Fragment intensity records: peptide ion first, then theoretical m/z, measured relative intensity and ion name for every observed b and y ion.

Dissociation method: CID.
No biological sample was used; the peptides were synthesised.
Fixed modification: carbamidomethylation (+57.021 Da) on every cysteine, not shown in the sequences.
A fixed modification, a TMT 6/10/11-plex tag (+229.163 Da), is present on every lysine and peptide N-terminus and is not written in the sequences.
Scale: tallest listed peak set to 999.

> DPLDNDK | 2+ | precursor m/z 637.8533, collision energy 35
345.197 <579> b1
360.690 <10> y4++
376.276 <539> y1
442.250 <20> b2
465.758 <30> y6++
491.303 <60> y2
555.334 <70> b3
605.346 <999> y3
670.361 <649> b4
720.373 <90> y4
784.404 <40> b5
833.457 <40> y5
899.431 <440> b6
930.509 <809> y6

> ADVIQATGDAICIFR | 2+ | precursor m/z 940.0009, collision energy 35
301.207 <40> b1
322.187 <20> y2
416.234 <629> b2
435.271 <20> y3
515.303 <340> b3
595.302 <90> y4
628.387 <310> b4
708.386 <40> y5
756.445 <350> b5
779.423 <999> y6
827.482 <240> b6
894.450 <140> y7
928.530 <90> b7
951.472 <140> y8
985.552 <30> b8
1052.519 <280> y9
1100.578 <669> b9
1123.556 <360> y10
1171.616 <120> b10
1251.615 <370> y11
1284.700 <140> b11
1364.699 <360> y12
1444.730 <50> b12
1463.767 <410> y13
1557.814 <40> b13
1578.794 <130> y14
1704.883 <60> b14

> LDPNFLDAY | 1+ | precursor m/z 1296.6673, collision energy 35
458.281 <400> b2
669.377 <40> b4
816.445 <120> b5
839.393 <70> y7
929.529 <150> b6
954.420 <10> y8
1044.556 <999> b7
1115.593 <340> b8

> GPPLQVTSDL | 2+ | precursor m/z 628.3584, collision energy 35
247.129 <97> y2
287.192 <81> b1
334.161 <129> y3
384.244 <32> b2
435.209 <676> y4
534.277 <274> y5
594.381 <467> b4
662.336 <242> y6
722.440 <500> b5
821.508 <999> b6
922.556 <290> b7
969.525 <81> y9
1009.588 <113> b8
1124.615 <113> b9

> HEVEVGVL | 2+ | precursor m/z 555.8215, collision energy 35
231.170 <10> y2
288.192 <10> y3
362.695 <30> b4++
387.260 <20> y4
412.229 <80> b5++
440.740 <999> b6++
490.274 <819> b7++
516.303 <10> y5
595.340 <30> b3
724.383 <70> b4
823.451 <90> b5
880.473 <140> b6
979.541 <10> b7

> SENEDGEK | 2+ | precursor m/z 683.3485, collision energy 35
317.202 <50> b1
376.276 <180> y1
446.245 <150> b2
460.730 <20> y6++
505.318 <30> y2
525.251 <20> y7++
560.288 <90> b3
562.340 <999> y3
677.367 <70> y4
689.330 <40> b4
804.357 <809> b5
806.409 <50> y5
861.379 <40> b6
920.452 <130> y6
990.421 <150> b7
1049.495 <30> y7